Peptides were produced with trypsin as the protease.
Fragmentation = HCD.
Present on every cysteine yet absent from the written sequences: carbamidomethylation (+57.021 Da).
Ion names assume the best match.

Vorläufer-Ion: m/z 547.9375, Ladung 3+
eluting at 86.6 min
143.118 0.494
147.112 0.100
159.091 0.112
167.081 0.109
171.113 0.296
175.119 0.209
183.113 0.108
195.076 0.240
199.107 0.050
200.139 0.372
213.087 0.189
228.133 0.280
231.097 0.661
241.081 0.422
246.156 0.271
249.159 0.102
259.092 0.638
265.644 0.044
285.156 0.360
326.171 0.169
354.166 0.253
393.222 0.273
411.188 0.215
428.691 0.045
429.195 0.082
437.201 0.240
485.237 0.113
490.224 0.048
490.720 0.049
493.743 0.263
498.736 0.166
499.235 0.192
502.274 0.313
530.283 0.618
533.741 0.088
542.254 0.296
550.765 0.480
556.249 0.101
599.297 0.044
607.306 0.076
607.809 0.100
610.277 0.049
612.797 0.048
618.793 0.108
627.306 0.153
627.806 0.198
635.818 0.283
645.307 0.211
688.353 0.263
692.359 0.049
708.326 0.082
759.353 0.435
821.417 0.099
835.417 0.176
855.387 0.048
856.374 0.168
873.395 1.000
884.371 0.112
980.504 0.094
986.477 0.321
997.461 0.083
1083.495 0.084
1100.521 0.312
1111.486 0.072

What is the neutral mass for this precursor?
Result 1640.791 Da; calc: (m/z − 1.00728) × 3.

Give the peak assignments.
y1+ = 175.119, y2+ = 246.156, y3+ = 393.222, y4+ = 530.283, y4++ = 265.644, y5+ = 645.307, y6+ = 759.353, y7+ = 873.395, y7++ = 437.201, y8+ = 986.477, y8++ = 493.743, y9+ = 1100.521, y9++ = 550.765, y10++ = 607.306, y11++ = 635.818, y12++ = 692.359, b2+ = 259.092, b4+ = 429.195, y7-H2O+ = 855.387, y7-NH3+ = 856.374, y7-NH3++ = 428.691, y9-NH3+ = 1083.495, b2-H2O+ = 241.081, b3-H2O+ = 354.166, b4-H2O+ = 411.188, a2+ = 231.097, internal IG-CO = 143.118, internal IG = 171.113, internal IN-CO = 200.139, internal IN = 228.133, internal GIN = 285.156, y10++ isotope = 607.809

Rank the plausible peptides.
EEIGINLNNDHFAR (0.99)